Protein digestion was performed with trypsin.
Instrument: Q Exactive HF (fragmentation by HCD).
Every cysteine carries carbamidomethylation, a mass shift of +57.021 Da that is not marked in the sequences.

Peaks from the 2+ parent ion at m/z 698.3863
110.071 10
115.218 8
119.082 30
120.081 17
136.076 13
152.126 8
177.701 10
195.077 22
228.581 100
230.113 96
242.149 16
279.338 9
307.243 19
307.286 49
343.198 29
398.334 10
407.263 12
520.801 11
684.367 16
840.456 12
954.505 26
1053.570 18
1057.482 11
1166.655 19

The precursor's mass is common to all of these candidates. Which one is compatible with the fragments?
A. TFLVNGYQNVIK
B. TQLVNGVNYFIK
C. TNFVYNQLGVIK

The peptide is TQLVNGVNYFIK (B).

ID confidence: confident, 99%
Identified fragments: 120.081 -> Imm-F, 136.076 -> Imm-Y, 230.113 -> b2, 242.149 -> int QL, 343.198 -> b3, 407.263 -> y3, 684.367 -> y5, 840.456 -> y7, 954.505 -> y8, 1053.570 -> y9, 1166.655 -> y10